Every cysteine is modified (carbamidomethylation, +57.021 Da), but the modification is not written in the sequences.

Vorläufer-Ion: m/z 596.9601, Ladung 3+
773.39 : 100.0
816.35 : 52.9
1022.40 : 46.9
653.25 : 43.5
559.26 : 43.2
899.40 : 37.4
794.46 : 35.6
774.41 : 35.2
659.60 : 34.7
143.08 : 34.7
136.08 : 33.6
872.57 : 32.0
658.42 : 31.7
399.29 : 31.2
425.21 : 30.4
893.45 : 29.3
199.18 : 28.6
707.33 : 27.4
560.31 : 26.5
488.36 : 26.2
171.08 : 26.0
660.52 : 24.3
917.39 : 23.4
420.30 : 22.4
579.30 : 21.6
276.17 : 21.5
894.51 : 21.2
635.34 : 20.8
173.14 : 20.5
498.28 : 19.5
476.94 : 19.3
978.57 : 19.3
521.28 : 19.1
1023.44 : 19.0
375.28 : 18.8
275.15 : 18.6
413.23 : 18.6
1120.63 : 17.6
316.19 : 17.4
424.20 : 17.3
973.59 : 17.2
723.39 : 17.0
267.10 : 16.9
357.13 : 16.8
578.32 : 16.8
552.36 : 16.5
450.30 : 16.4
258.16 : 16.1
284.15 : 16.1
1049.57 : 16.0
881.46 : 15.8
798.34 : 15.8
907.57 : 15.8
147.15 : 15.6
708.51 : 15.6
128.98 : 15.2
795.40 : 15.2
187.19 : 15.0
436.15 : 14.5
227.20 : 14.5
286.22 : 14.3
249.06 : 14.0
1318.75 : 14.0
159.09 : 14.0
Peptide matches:
1. EHDVDGYTVDVALVEK (0.99)
Modifications: none
Chemical formula: C78H121N19O29
Calculated monoisotopic mass: 1787.8578 Da
Error: +0.4 ppm
Backbone bonds with an ion: 11 of 15
Order taken from the database: E1-H2, D3-G6
Matched peaks:
773.39 : 100.0 = y7
816.35 : 52.9 = b7
1022.40 : 46.9 = ?
653.25 : 43.5 = b6
559.26 : 43.2 = y5
899.40 : 37.4 = b8-H2O
794.46 : 35.6 = ?
774.41 : 35.2 = y7 isotope
659.60 : 34.7 = ?
143.08 : 34.7 = ?
136.08 : 33.6 = Y immonium
872.57 : 32.0 = y8
658.42 : 31.7 = y6
399.29 : 31.2 = ?
425.21 : 30.4 = ?
893.45 : 29.3 = ?
199.18 : 28.6 = ?
707.33 : 27.4 = ?
560.31 : 26.5 = ?
488.36 : 26.2 = y4
171.08 : 26.0 = ?
660.52 : 24.3 = ?
917.39 : 23.4 = b8
420.30 : 22.4 = ?
579.30 : 21.6 = ?
276.17 : 21.5 = y2
894.51 : 21.2 = ?
635.34 : 20.8 = b6-H2O
173.14 : 20.5 = ?
498.28 : 19.5 = ?
476.94 : 19.3 = ?
978.57 : 19.3 = ?
521.28 : 19.1 = ?
1023.44 : 19.0 = ?
375.28 : 18.8 = y3
275.15 : 18.6 = ?
413.23 : 18.6 = ?
1120.63 : 17.6 = ?
316.19 : 17.4 = ?
424.20 : 17.3 = ?
973.59 : 17.2 = y9
723.39 : 17.0 = ?
267.10 : 16.9 = b2
357.13 : 16.8 = ?
578.32 : 16.8 = b5-H2O
552.36 : 16.5 = ?
450.30 : 16.4 = b8-H2O^2
258.16 : 16.1 = y2-H2O
284.15 : 16.1 = ?
1049.57 : 16.0 = ?
881.46 : 15.8 = ?
798.34 : 15.8 = b7-H2O
907.57 : 15.8 = ?
147.15 : 15.6 = y1
708.51 : 15.6 = ?
128.98 : 15.2 = ?
795.40 : 15.2 = ?
187.19 : 15.0 = ?
436.15 : 14.5 = ?
227.20 : 14.5 = ?
286.22 : 14.3 = ?
249.06 : 14.0 = b2-H2O
1318.75 : 14.0 = ?
159.09 : 14.0 = ?

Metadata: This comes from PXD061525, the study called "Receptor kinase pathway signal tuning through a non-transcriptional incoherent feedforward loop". Sample species: Arabidopsis thaliana. The study asks how CLE45 peptide signalling through the receptor kinase BAM3 regulates its downstream effector MAKR5 in Arabidopsis vascular development. MAKR5-GFP was immunoprecipitated from wild-type or bam3-2 backgrounds after mock or CLE45 treatment in three experiments (roots, seedlings, VISUAL-assay cotyledons). Interactors and MAKR5 phosphorylation were analysed by LC-MS/MS. The sample: treatment: CLE45 peptide; material: roots; dose: 20 nM; time: 3 h treatment; extract: anti-GFP immunoprecipitate, gel lane 15-250 kDa. Cleavage enzyme: trypsin. Instrument = Orbitrap Fusion. Fragment tolerance: 0.5 m/z.